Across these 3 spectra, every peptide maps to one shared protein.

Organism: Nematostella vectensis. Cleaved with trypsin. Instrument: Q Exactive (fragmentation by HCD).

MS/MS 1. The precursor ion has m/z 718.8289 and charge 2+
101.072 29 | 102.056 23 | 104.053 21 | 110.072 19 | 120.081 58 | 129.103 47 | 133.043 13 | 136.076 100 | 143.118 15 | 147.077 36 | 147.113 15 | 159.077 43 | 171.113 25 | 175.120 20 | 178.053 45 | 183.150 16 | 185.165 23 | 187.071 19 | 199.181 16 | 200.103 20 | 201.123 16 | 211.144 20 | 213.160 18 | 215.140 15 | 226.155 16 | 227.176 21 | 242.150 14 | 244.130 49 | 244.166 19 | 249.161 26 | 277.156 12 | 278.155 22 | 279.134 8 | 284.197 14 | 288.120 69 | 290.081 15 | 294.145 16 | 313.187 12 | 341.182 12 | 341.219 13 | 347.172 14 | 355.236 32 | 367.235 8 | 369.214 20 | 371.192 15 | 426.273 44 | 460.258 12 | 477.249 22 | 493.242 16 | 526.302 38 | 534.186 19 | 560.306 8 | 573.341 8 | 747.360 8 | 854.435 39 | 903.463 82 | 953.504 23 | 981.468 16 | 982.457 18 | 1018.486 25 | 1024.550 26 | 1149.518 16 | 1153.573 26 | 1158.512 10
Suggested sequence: TGEMDPDTIAQMK
How sure: 99%
Also possible: none
Fragment ions:
* 147.11 = y1+
* 278.16 = y2+
* 477.25 = y4+
* 903.46 = y8+
* 1018.49 = y9+
* 1149.52 = y10+
* 159.08 = b2+
* 288.12 = b3+
* 534.19 = b5+
* 129.10 = y1-H2O+
* 313.19 = int IAQ
* 101.07 = imm. Q
* 102.06 = imm. E
* 104.05 = imm. M

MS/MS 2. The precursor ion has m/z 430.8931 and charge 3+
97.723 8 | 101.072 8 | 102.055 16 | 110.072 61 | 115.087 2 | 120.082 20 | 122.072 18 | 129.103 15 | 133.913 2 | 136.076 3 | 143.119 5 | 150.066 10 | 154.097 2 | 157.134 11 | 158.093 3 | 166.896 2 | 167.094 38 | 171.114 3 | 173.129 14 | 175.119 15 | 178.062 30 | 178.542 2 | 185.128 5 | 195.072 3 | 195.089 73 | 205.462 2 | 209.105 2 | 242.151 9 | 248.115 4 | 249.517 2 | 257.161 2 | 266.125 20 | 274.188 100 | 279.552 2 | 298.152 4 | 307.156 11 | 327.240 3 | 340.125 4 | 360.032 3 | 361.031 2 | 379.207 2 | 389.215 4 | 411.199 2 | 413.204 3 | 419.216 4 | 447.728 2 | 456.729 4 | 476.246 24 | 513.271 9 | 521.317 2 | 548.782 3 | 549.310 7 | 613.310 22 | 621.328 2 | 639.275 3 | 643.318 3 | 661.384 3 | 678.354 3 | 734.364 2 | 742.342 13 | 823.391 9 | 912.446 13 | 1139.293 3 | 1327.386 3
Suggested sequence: GHALGLEHSDVR
How sure: 99%
Also possible: none
Fragment ions:
* 175.12 = y1+
* 274.19 = y2+
* 389.22 = y3+
* 476.25 = y4+
* 613.31 = y5+
* 307.16 = y5++
* 742.34 = y6+
* 912.45 = y8+
* 456.73 = y8++
* 513.27 = y9++
* 548.78 = y10++
* 195.09 = b2+
* 266.13 = b3+
* 379.21 = b4+
* 549.31 = b6+
* 678.35 = b7+
* 158.09 = y1-NH3+
* 257.16 = y2-NH3+
* 298.15 = y5-H2O++
* 419.22 = y7-H2O++
* 447.73 = y8-H2O++
* 248.12 = b3-H2O+
* 167.09 = a2+
* 521.32 = a6+
* 143.12 = int LG-CO
* 157.13 = int AL-CO
* 171.11 = int LG
* 185.13 = int AL
* 209.11 = int HA
* 242.15 = int ALG
* 340.13 = int HSD
* 102.06 = imm. E
* 110.07 = imm. H

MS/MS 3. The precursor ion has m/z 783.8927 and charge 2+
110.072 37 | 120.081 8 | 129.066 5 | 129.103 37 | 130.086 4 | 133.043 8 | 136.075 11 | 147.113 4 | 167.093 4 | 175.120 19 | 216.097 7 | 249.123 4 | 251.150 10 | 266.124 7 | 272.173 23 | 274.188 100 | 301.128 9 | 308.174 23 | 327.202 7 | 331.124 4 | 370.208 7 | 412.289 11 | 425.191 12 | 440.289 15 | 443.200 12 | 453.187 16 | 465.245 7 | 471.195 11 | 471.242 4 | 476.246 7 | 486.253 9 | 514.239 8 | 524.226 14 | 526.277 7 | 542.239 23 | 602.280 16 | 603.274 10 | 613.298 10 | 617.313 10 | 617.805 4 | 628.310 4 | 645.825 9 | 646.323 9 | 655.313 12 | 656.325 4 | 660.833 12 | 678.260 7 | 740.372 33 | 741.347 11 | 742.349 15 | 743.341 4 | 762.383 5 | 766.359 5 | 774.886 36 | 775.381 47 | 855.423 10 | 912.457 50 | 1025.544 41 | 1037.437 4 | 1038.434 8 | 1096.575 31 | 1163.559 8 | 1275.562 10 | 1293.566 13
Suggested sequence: EFGHALGLEHSDVR
How sure: 99%
Also possible: none
Fragment ions:
* 175.12 = y1+
* 274.19 = y2+
* 476.25 = y4+
* 613.30 = y5+
* 742.35 = y6+
* 855.42 = y7+
* 912.46 = y8+
* 1025.54 = y9+
* 1096.58 = y10+
* 617.31 = y11++
* 645.83 = y12++
* 471.20 = b4+
* 542.24 = b5+
* 655.31 = b6+
* 1293.57 = b12+
* 453.19 = b4-H2O+
* 524.23 = b5-H2O+
* 1275.56 = b12-H2O+
* 249.12 = a2+
* 443.20 = a4+
* 514.24 = a5+
* 774.89 = precursor-H2O++
* 775.38 = precursor-NH3++
* 266.12 = int GHA
* 110.07 = imm. H
* 120.08 = imm. F
* 646.32 = y12++ iso1

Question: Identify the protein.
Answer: Peptidase metallopeptidase domain-containing protein (NEMVEDRAFT_v1g82725, A7RIQ1).

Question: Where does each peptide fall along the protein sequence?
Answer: TGEMDPDTIAQMK (33-45), EFGHALGLEHSDVR (179-192), GHALGLEHSDVR (181-192).

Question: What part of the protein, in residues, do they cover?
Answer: 12% (27 of 222 residues).